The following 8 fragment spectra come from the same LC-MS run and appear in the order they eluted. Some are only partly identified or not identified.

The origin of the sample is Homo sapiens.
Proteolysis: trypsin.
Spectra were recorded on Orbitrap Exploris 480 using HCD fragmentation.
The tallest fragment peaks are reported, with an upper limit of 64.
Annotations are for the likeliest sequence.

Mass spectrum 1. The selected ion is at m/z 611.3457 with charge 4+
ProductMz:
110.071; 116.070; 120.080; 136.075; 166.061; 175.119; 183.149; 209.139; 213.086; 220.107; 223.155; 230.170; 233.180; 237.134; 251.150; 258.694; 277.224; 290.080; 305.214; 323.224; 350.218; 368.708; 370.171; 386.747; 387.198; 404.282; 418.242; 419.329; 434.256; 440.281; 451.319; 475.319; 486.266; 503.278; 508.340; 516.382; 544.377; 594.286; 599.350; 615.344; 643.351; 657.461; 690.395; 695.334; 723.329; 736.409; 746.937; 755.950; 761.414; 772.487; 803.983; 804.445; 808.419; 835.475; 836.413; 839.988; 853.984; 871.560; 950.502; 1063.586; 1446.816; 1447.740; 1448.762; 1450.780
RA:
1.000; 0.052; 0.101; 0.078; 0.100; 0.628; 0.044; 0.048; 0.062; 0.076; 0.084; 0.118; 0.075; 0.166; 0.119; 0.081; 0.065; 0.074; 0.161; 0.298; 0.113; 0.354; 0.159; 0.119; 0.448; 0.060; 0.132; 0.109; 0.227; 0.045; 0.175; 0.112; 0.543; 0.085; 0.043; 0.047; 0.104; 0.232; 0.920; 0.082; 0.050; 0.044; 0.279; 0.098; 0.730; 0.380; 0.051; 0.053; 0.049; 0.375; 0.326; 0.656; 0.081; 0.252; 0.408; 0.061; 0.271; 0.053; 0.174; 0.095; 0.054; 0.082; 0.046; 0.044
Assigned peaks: -
Suggested sequence: no reliable match

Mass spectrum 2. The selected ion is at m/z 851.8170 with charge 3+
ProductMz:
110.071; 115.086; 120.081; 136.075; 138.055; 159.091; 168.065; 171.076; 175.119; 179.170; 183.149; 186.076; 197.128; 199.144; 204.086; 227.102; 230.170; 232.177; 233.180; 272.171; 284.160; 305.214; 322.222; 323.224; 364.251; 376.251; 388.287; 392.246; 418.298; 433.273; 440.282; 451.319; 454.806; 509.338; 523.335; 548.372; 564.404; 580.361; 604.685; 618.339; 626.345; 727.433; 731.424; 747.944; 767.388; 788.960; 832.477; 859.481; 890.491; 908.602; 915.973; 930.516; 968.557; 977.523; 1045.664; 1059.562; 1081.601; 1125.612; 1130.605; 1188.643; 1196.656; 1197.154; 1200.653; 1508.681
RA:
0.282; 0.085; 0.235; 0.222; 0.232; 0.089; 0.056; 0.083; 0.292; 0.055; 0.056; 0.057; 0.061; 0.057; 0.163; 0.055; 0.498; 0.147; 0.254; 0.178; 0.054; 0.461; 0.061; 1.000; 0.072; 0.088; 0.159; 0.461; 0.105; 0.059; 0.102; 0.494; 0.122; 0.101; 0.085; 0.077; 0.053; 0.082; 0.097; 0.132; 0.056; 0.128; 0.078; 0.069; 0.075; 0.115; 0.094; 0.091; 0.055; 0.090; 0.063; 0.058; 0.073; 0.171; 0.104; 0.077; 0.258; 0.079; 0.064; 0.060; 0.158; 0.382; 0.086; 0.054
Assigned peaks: -
Suggested sequence: no confident match

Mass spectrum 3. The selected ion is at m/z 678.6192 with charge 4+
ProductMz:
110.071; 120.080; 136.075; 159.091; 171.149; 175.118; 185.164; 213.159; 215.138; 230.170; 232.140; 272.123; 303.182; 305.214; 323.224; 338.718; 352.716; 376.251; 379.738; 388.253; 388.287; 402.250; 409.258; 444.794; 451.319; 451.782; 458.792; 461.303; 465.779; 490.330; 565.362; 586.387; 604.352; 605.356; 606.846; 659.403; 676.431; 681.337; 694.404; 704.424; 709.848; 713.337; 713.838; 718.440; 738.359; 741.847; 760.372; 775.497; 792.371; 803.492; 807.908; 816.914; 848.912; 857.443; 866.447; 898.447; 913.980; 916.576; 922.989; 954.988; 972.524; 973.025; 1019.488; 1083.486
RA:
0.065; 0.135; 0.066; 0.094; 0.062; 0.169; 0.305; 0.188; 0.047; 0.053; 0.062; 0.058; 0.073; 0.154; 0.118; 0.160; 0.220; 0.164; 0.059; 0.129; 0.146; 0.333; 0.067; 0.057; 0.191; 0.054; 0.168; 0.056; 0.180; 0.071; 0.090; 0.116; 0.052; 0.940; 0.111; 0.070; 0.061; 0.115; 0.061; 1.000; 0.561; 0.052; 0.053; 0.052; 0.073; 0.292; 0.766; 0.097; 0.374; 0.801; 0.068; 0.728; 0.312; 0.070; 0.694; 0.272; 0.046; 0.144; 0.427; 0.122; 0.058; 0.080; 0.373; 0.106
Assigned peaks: 175.118 is y1, 1083.486 is y10, 713.337 is y12(2+), 741.847 is y13(2+), 792.371 is y14(2+), 848.912 is y15(2+), 898.447 is y16(2+), 954.988 is y17(2+), 490.330 is b2, 605.356 is b3, 303.182 is b3(2+), 704.424 is b4, 352.716 is b4(2+), 803.492 is b5, 402.250 is b5(2+), 916.576 is b6, 458.792 is b6(2+), 676.431 is a4, 775.497 is a5, 185.164 is internal VI-CO, 213.159 is internal VI, 215.138 is internal LT, 272.123 is internal GDV, 120.080 is immonium F, 159.091 is immonium W, 305.214 is whole tag, 713.838 is y12(2+)+i
Suggested sequence: K(+304.21)GDVVIVLTGWRP(+15.99)GSGFTNTMR - 0.80; alternatively K(+304.21)GDVVIVLTGWRPGSGFTNTM(+15.99)R - 0.15
The doubt is over which residue is modified.

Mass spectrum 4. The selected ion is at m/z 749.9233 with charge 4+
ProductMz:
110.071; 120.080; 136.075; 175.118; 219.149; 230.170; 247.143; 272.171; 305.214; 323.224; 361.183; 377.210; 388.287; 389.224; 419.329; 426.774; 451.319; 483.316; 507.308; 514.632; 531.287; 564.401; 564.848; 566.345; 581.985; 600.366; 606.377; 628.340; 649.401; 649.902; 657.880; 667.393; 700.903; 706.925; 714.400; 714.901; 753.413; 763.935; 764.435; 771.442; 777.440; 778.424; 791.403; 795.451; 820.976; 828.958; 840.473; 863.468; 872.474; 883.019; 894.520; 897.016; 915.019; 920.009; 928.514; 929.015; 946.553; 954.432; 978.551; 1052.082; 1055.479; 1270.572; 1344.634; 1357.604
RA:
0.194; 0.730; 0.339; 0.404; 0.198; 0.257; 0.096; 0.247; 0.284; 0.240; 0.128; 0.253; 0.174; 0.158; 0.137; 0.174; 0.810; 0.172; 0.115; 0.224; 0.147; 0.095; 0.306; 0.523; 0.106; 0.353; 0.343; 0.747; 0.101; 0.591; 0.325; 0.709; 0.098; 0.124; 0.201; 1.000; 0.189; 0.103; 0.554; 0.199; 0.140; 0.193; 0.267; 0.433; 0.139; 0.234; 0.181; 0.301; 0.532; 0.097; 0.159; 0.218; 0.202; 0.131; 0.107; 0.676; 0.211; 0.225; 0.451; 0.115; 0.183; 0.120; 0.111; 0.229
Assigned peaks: -
Suggested sequence: unidentified

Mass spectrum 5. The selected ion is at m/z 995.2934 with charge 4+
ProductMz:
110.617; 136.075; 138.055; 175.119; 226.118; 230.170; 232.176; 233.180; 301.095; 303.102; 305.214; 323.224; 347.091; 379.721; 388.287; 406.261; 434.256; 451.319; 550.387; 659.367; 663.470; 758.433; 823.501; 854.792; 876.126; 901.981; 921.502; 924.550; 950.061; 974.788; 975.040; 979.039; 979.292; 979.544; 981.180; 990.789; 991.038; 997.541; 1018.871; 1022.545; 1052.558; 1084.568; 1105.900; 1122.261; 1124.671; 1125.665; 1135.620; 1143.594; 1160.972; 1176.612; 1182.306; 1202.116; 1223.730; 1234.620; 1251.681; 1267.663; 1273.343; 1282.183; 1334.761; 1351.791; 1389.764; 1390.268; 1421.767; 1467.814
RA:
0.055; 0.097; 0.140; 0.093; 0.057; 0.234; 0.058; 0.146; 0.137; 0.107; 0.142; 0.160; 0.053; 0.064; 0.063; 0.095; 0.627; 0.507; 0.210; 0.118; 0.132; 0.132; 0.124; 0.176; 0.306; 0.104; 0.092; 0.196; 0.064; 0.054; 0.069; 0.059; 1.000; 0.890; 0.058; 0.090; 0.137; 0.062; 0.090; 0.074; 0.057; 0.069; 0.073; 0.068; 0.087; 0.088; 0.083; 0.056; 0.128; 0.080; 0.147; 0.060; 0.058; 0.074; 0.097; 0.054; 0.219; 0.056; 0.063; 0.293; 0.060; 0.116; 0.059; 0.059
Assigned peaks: 451.319 is y1, 550.387 is y2, 663.470 is y3, 823.501 is y4, 924.550 is y5, 1124.671 is y7, 1223.730 is y8, 1351.791 is y9, 950.061 is y11(2+), 1421.767 is y19(2+), 434.256 is b1, 659.367 is b3, 758.433 is b4, 921.502 is b5, 1022.545 is b6, 1135.620 is b7, 876.126 is b17(3+), 1334.761 is y9-NH3, 1389.764 is y19-CH4SO(2+), 406.261 is a1, 979.039 is precursor-CH4SO(4+), 990.789 is precursor-NH3(4+), 136.075 is immonium Y, 305.214 is whole tag, 979.292 is precursor-CH4SO(4+)+i, 979.544 is precursor-CH4SO(4+)+2i, 991.038 is precursor-NH3(4+)+i, 1125.665 is y7+i, 1390.268 is y19-CH4SO(2+)+i
Suggested sequence: (+304.21)-EPQVYTLPPSREEM(+15.99)TK(+304.21)N(+0.98)QVSLTC(+57.02)LVK(+304.21) isolated at M+1 - 0.85
PTMs: a TMTpro tag on the N-terminus, oxidation on M14, a TMTpro tag on K16, deamidation on N17, carbamidomethylation on C23 and a TMTpro tag on K26

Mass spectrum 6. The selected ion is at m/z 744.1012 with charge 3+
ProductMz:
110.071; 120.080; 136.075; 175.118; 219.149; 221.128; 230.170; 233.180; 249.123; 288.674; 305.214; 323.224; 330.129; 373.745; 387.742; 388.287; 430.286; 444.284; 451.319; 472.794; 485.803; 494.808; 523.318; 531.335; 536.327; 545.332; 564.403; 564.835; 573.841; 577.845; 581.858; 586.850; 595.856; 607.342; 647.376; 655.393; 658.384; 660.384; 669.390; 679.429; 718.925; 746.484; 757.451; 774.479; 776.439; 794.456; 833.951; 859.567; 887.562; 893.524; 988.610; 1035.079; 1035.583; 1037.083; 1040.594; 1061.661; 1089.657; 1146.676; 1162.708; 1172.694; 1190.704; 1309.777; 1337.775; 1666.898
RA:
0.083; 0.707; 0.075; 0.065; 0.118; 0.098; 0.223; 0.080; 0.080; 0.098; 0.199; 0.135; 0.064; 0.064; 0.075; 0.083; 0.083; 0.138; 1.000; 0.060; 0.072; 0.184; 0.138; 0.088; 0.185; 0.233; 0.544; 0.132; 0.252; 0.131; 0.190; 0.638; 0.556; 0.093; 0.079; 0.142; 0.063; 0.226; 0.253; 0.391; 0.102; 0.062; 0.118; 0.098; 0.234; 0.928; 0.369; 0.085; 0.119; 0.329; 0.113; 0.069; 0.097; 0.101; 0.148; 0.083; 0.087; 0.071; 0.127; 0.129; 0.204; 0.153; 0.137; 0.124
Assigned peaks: 451.319 is y1, 564.403 is y2, 679.429 is y3, 794.456 is y4, 893.524 is y5, 1040.594 is y6, 288.674 is b2(2+), 774.479 is b4, 387.742 is b4(2+), 887.562 is b5, 444.284 is b5(2+), 988.610 is b6, 494.808 is b6(2+), 1089.657 is b7, 545.332 is b7(2+), 1190.704 is b8, 595.856 is b8(2+), 1337.775 is b9, 669.390 is b9(2+), 718.925 is b10(2+), 776.439 is b11(2+), 1666.898 is b12, 833.951 is b12(2+), 658.384 is b3-NH3, 757.451 is b4-NH3, 485.803 is b6-H2O(2+), 536.327 is b7-H2O(2+), 1172.694 is b8-H2O, 586.850 is b8-H2O(2+), 660.384 is b9-H2O(2+), 746.484 is a4, 859.567 is a5, 1061.661 is a7, 1162.708 is a8, 1309.777 is a9, 221.128 is internal TF-CO, 249.123 is internal TF, 330.129 is internal VDD, 120.080 is immonium F, 305.214 is whole tag
Suggested sequence: (+304.21)-RDVVLTTTFVDDIK(+304.21) - 0.99
PTMs: a TMTpro tag on the N-terminus and a TMTpro tag on K14
Precursor error: -2.2 ppm
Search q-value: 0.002

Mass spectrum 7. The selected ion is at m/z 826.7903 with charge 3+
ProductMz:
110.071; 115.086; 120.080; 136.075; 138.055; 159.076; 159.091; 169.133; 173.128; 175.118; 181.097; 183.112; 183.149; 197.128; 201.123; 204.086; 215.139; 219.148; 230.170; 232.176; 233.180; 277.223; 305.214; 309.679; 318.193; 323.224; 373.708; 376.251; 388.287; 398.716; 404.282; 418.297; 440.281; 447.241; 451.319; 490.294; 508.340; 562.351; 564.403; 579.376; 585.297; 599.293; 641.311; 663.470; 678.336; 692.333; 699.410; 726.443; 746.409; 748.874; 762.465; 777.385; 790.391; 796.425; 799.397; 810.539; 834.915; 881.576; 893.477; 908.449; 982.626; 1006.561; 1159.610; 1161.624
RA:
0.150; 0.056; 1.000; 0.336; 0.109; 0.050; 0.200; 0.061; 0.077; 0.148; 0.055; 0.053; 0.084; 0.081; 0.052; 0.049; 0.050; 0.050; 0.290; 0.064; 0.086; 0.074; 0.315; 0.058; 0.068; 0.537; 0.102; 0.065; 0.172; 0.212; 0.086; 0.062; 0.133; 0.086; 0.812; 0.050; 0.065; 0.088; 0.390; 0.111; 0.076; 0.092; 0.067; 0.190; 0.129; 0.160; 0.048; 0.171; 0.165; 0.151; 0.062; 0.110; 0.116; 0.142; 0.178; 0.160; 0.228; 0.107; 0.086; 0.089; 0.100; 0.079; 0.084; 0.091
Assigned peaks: 451.319 is y1, 564.403 is y2, 663.470 is y3, 810.539 is y4, 881.576 is y5, 982.626 is y6, 796.425 is b4, 398.716 is b4(2+), 599.293 is b8(2+), 692.333 is b9(2+), 748.874 is b10(2+), 799.397 is b11(2+), 834.915 is b12(2+), 908.449 is b13(2+), 790.391 is b11-H2O(2+), 440.281 is a1, 197.128 is internal LT-H2O, 215.139 is internal LT, 120.080 is immonium F, 136.075 is immonium Y, 159.091 is immonium W, 305.214 is whole tag
Suggested sequence: (+304.21)-YGRN(+0.98)QGN(+0.98)TWLTAFVLK(+304.21) - 0.70; alternatively (+304.21)-YGRN(+0.98)Q(+0.98)GNTWLTAFVLK(+304.21) - 0.25
The doubt is over which residue is modified.

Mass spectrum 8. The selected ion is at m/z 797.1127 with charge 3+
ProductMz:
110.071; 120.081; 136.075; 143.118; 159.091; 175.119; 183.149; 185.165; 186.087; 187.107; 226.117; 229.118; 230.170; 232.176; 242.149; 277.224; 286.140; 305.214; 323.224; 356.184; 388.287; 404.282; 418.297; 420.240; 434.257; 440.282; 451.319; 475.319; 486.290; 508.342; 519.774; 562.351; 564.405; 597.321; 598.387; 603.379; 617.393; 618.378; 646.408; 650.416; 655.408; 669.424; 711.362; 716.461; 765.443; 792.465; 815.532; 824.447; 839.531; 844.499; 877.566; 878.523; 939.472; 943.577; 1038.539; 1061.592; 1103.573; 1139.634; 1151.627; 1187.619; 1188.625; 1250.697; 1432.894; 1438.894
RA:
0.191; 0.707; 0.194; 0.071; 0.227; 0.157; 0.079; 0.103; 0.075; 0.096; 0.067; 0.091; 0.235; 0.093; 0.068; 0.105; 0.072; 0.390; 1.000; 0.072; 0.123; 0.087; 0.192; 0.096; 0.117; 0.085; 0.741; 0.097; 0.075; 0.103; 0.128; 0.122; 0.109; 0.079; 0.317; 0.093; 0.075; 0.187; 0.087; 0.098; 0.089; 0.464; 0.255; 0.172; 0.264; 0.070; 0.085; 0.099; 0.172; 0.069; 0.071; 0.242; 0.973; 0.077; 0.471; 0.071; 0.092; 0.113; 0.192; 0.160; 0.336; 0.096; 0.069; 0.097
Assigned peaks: 451.319 is y1, 598.387 is y2, 669.424 is y3, 839.531 is y5, 1139.634 is y8, 434.257 is b1, 597.321 is b2, 711.362 is b4, 824.447 is b5, 939.472 is b6, 1038.539 is b7, 1151.627 is b8, 1250.697 is b9, 186.087 is internal NA, 229.118 is internal LN(+0.98), 242.149 is internal AAV, 286.140 is internal GLN(+0.98), 120.081 is immonium F, 136.075 is immonium Y, 305.214 is whole tag
Suggested sequence: (+304.21)-EYGGLN(+0.98)VLVN(+0.98)NAAVAFK(+304.21) - 0.55; alternatively (+304.21)-EYGGLN(+0.98)VLVNN(+0.98)AAVAFK(+304.21) - 0.45
The doubt is over which residue is modified.